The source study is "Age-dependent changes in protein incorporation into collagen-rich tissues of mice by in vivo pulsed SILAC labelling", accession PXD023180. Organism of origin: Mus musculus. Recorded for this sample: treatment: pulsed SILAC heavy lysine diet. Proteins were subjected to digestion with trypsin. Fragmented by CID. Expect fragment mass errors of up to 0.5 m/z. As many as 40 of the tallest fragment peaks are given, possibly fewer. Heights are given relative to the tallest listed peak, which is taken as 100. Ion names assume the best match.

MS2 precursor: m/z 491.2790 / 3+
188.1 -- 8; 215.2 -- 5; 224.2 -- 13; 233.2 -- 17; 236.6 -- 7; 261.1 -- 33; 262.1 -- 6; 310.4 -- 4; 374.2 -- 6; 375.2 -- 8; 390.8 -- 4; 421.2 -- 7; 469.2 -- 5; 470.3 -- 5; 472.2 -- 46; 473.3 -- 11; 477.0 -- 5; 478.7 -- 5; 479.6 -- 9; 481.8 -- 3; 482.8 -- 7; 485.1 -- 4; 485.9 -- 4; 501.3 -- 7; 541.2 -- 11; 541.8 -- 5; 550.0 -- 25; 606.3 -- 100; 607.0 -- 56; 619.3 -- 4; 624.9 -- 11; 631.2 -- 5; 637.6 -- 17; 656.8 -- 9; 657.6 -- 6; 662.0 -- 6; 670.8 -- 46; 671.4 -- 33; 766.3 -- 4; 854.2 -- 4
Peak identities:
| m/z | ion |
|---|---|
| 224.2 | y2 |
| 421.2 | y7++ |
| 485.9 | y8++ |
| 550.0 | y9++ |
| 606.3 | y10++ |
| 670.8 | y11++ |
| 261.1 | b2 |
| 374.2 | b3 |
| 631.2 | b5 |
| 624.9 | b10++ |
| 469.2 | y4-H2O |
| 470.3 | y4-NH3 |
| 233.2 | a2 |
| 541.2 | y9-H2O++ or y9-NH3++ |
Likeliest peptide: MEIQEIQLK[Label:13C(6)]EAK[Label:13C(6)]
Confidence in the match: 80%
Also possible: MELQEIQLK[Label:13C(6)]EAK[Label:13C(6)] 15%
I/L variants: identical fragment masses.
Precursor neutral mass: 1470.815 Da